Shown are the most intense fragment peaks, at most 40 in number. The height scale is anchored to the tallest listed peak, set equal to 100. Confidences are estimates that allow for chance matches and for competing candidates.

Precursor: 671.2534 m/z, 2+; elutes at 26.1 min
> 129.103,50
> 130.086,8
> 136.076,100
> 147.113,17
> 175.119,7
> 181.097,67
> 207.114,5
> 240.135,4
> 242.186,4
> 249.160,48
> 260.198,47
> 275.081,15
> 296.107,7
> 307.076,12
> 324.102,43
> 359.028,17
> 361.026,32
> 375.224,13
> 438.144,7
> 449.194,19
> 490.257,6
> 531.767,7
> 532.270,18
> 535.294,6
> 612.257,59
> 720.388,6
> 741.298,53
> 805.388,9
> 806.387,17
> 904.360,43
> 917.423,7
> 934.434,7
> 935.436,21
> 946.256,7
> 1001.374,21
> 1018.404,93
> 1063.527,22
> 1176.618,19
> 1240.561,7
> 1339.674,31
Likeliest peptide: YC[Carbamidomethyl]NYEYC[Carbamidomethyl]NR
ID confidence: 0.99
Modifications: carbamidomethylation on C2 and carbamidomethylation on C7
Molecular formula: C56H76N16O19S2
Calculated mass: 1340.4914 Da
Precursor error: +0.6 ppm
Bonds covered: 6 of 8
Taxon: Plasmodium falciparum
Precursor neutral mass: 1340.492 Da
Residues whose order the peaks leave open: Y1-C2, C7-N8
Labelled peaks:
imm Y	136.08
y1	175.12
int. C[Carbamidomethyl]N	275.08
a2	296.11
b2	324.10
b3	438.14
y3	449.19
y4	612.26
y5	741.30
y6	904.36
y7-NH3	1001.37
y7	1018.40

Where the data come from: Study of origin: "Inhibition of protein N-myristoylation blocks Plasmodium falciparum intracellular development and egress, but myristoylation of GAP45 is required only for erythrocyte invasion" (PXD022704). Sample from Plasmodium falciparum 3D7. Recorded for this sample: strain: 3D7; material: schizont-stage parasites (saponin-lysed infected erythrocytes); treatment: vehicle (DMSO); time: 11 hours labelling, 34 to 45 hours post-invasion; medium: RPMI 1640 with Albumax II; extract: YnMyr-labelled proteins, neutravidin enriched. Proteins were cut into peptides with trypsin. Spectra were acquired on Q Exactive.